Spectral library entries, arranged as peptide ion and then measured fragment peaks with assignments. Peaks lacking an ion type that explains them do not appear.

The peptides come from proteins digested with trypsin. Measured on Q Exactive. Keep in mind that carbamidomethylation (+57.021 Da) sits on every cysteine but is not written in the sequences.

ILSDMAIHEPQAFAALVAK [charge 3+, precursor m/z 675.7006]
147.113[10%] = y1
199.181[100%] = a2
200.140[5%] = y2-H2O
201.124[4%] = y2-NH3
218.150[23%] = y2
227.176[41%] = b2
251.151[5%] = internal IH
267.109[15%] = internal HE
314.209[4%] = b3
317.219[10%] = y3
334.107[11%] = internal SDM
380.194[6%] = internal IHE
405.145[20%] = internal SDMA
430.303[7%] = y4
501.338[6%] = y5
508.301[4%] = y10++
572.377[7%] = y6
641.360[16%] = y12++
697.901[5%] = y13++
719.451[8%] = y7
733.423[4%] = y14++
790.487[7%] = y8
798.932[9%] = y15++
856.451[4%] = y16++
891.457[5%] = y17-NH3++
899.964[46%] = y17++
956.504[12%] = y18++
1015.597[56%] = y10
1144.643[17%] = y11
1281.699[23%] = y12
1394.791[3%] = y13
Match probability: 99%

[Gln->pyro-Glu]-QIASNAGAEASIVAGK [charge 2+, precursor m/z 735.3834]
129.103[14%] = y1-H2O
147.115[13%] = y1
159.078[9%] = internal AS
201.126[13%] = internal SI
204.135[19%] = y2
273.120[16%] = internal ASN
275.172[50%] = y3
296.162[48%] = b3
365.181[11%] = b4-H2O
374.241[31%] = y4
383.195[11%] = b4
479.227[14%] = b5-H2O
568.276[95%] = b6
726.874[11%] = p-NH3++
774.433[49%] = y8
845.463[12%] = y9
902.497[100%] = y10
973.525[44%] = y11
Match probability: 99%